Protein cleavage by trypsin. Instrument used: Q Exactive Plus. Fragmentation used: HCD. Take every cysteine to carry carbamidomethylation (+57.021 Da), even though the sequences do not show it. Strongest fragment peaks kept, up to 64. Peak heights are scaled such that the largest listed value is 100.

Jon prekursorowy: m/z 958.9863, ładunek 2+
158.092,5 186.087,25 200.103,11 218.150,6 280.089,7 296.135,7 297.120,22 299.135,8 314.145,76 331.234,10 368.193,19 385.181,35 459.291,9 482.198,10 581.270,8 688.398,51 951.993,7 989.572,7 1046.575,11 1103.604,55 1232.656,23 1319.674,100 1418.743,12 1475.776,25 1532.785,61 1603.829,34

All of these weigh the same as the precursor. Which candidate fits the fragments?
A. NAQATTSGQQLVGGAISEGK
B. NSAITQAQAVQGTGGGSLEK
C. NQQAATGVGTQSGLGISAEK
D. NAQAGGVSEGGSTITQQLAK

Option D.

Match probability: 99%
Assignments:
mz,ion
218.150,y2
331.234,y3
459.291,y4
688.398,y6
989.572,y9
1046.575,y10
1103.604,y11
1232.656,y12
1319.674,y13
1418.743,y14
1475.776,y15
1532.785,y16
1603.829,y17
186.087,b2
314.145,b3
385.181,b4
296.135,b3-H2O
297.120,b3-NH3
482.198,b6-NH3
581.270,b7-NH3
158.092,a2
200.103,AQ internal